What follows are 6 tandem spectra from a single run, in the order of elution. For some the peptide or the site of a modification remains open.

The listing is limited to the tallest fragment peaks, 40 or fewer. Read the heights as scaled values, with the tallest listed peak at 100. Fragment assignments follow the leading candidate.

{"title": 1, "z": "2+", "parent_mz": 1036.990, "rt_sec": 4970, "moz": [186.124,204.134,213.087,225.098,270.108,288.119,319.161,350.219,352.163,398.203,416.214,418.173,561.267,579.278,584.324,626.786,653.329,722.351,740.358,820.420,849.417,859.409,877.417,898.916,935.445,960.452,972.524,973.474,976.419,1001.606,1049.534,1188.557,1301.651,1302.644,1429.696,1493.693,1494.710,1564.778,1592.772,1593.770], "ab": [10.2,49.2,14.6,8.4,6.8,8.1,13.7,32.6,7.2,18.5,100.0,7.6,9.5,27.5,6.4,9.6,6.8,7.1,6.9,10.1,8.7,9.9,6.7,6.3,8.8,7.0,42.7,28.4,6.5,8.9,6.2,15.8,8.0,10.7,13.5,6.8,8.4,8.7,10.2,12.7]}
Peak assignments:
y2+	204.13
y3+	319.16
y4+	416.21
y5+	579.28
y7+	820.42
y8+	935.45
b3+	350.22
b6+	653.33
b7+	740.36
b8+	877.42
b11++	626.79
b13+	1493.69
y2-H2O+	186.12
y4-H2O+	398.20
y5-H2O+	561.27
b7-H2O+	722.35
b8-H2O+	859.41
b9-CH4SO+	960.45
b11-CH4SO+	1188.56
b12-CH4SO+	1301.65
b14-CH4SO+	1592.77
a8+	849.42
PD internal	213.09
HS internal	225.10
PDG internal	270.11
b12-CH4SO+ 13C	1302.64
b14-CH4SO+ 13C	1593.77
Match: LVHSSESHM[+15.9949]IDLQYPDGK at M+1, probability 99%
Molecular formula: C89H138N24O31S | Species: Chlorobaculum tepidum

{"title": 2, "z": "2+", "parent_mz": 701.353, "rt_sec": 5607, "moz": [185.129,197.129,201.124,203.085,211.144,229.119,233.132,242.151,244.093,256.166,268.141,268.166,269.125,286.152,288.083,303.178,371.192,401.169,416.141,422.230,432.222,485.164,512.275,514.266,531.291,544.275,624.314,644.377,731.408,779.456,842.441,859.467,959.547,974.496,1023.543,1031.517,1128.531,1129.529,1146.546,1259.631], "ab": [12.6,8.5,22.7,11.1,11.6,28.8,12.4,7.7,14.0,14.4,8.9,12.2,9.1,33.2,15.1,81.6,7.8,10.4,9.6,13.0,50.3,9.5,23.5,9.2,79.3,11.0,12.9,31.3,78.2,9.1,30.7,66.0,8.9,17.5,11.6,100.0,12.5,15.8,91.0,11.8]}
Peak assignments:
y2+	303.18
y3+	432.22
y4+	531.29
y5+	644.38
y6+	731.41
y7+	859.47
y8+	974.50
y9+	1031.52
y10+	1146.55
y11+	1259.63
b3+	256.17
b4+	371.19
y2-NH3+	286.15
y4-NH3+	514.27
y7-NH3+	842.44
y10-H2O+	1128.53
AL internal	185.13
SI internal	201.12
LD internal	229.12
DQ internal	244.09
DGD internal	288.08
LDGD internal	401.17
DGDQ internal	416.14
y10-H2O+ 13C	1129.53
Match: AALDGDQSIVEQR, probability 99%
Molecular formula: C57H96N18O23 | Species: Chlorobaculum tepidum

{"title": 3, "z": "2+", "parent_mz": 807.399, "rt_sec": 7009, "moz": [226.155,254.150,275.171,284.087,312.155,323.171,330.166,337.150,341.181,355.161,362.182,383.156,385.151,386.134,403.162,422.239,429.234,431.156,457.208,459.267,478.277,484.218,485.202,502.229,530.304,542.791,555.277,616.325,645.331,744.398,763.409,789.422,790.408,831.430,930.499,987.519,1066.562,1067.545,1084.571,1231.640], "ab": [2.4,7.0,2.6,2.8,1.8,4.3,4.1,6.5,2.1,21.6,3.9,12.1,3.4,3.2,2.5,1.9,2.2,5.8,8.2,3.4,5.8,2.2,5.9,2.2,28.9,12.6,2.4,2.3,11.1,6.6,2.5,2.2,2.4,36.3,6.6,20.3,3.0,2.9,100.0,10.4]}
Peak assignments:
y5+	459.27
y6+	530.30
y7+	645.33
y8+	744.40
y9+	831.43
y10+	930.50
y11+	987.52
y12+	1084.57
y12++	542.79
y13+	1231.64
y13++	616.33
b4+	383.16
y12-H2O+	1066.56
y12-NH3+	1067.55
a4+	355.16
PGV internal	254.15
D[-18.0106]GE internal	284.09
PGVS internal	341.18
D[-18.0106]GEF internal	431.16
PGVSVD internal	555.28
Match: VD[-18.0106]GEFPGVSVDAGGGLR, probability 60% or VDGE[-18.0106]FPGVSVDAGGGLR, probability 30%
These differ only in where the modification sits.
Species: Chlorobaculum tepidum

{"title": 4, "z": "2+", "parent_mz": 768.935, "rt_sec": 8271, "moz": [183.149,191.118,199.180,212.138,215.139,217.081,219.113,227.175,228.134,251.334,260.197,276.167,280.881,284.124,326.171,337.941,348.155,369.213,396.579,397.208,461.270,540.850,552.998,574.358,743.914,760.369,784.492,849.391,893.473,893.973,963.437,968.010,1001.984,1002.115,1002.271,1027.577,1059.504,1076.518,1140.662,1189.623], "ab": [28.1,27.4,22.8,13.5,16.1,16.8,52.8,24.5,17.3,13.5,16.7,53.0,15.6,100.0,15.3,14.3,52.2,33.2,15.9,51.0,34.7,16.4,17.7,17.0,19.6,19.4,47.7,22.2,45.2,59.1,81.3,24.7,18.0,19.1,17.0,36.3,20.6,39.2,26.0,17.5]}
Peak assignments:
y2+	260.20
y4+	461.27
y5+	574.36
y7+	784.49
y9+	1027.58
y10+	1140.66
b3+	284.12
b4+	397.21
a4+	369.21
Match: PGEIIENPIISNLK, probability 99%
Molecular formula: C69H117N17O22 | Species: Chlorobaculum tepidum

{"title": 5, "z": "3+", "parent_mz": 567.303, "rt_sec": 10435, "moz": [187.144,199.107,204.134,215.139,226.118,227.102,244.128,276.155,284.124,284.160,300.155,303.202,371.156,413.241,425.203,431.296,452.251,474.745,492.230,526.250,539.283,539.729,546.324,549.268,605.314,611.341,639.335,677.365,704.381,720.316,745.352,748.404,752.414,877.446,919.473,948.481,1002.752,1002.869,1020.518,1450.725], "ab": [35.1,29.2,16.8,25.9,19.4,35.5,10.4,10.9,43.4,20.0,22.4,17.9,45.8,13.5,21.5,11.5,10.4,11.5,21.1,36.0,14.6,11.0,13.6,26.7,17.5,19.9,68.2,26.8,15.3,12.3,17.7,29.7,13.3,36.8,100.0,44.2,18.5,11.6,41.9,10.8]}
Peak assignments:
y2+	204.13
y3+	303.20
y4+	431.30
y5+	546.32
y6+	677.37
y7+	748.40
y8+	877.45
y9+	948.48
y9++	474.75
b2+	227.10
b5+	526.25
b6+	639.34
b7+	752.41
a2+	199.11
a6+	611.34
EIG internal	300.16
IGEL internal	413.24
Match: PEIGELIAEAMDKVGK, probability 99%
Molecular formula: C74H126N18O25S | Species: Chlorobaculum tepidum

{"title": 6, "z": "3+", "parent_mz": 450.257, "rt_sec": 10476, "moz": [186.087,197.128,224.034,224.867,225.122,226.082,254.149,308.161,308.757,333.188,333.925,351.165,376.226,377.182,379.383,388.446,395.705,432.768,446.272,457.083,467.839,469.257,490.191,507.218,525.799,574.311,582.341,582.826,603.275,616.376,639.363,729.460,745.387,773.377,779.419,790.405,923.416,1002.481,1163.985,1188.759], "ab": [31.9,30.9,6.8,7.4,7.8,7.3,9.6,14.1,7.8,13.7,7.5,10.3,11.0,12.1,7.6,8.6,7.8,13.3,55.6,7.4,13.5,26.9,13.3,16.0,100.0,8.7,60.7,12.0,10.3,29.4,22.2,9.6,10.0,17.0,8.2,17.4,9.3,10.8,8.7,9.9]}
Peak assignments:
y4+	446.27
y6+	616.38
y7+	729.46
y10++	525.80
y11++	582.34
y12++	639.36
b2+	186.09
b5+	507.22
b8+	790.41
b5-NH3+	490.19
b6-NH3+	603.28
b8-NH3+	773.38
Match: ANIADLLGIGTRL and a sodium ion in place of a proton (+21.982 Da), position not fixed by the fragments, probability 90%
Species: Chlorobaculum tepidum

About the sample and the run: The sample analysed here came from Chlorobaculum tepidum TLS. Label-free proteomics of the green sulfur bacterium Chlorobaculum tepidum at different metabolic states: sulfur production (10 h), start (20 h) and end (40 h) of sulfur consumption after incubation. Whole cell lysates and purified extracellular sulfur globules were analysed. The sample: material: whole cell lysate; time: 40 hours post incubation. The enzyme used for digestion was trypsin. MS/MS fragmentation: HCD.